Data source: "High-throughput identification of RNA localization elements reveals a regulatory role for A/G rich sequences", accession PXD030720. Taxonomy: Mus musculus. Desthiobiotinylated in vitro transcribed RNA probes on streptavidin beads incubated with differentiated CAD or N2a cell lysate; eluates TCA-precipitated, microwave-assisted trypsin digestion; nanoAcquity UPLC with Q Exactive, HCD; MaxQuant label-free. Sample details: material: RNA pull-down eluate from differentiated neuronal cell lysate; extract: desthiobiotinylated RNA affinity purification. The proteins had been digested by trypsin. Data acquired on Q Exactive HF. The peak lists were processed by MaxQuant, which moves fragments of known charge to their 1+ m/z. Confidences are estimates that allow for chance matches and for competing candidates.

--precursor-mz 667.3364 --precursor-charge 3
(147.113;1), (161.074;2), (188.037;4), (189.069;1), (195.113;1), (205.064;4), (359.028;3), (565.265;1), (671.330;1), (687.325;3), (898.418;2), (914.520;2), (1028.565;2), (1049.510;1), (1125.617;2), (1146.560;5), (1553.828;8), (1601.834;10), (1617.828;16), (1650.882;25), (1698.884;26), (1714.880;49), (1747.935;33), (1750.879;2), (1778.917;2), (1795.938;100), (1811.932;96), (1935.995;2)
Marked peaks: {"147.11": "y1", "1811.93": "y17"}
Peptide call: TSELLEAGHLDPGFLASDK
Confidence in the match: 45%